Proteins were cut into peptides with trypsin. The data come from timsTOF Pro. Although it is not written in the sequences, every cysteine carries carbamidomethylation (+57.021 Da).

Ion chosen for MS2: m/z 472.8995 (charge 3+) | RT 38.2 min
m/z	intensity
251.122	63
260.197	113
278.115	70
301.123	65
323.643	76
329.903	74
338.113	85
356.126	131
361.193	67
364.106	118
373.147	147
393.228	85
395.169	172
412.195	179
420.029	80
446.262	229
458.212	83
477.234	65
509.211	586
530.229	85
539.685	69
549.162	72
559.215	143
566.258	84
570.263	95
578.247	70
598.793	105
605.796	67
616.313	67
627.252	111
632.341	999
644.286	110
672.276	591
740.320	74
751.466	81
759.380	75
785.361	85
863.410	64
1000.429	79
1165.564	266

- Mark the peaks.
  632.341: y5
672.276: b6
509.211: b5
446.262: y4
395.169: b4
260.197: y2
785.361: b7
278.115: int(NY)

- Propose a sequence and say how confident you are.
  - DAHANYLWADLK (confidence 0.99)

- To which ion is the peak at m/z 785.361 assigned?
  Peak at m/z 785.361, assigned b7: the first 7 residues (DAHANYL), charge 1+.

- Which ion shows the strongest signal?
  Ion: y5. m/z: 632.341. Corresponds to the last 5 residues (WADLK), charge 1+.

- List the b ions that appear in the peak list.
  b4, b5, b6 and b7.

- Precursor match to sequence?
  -4.7 ppm, based on a calculated m/z of 472.9017.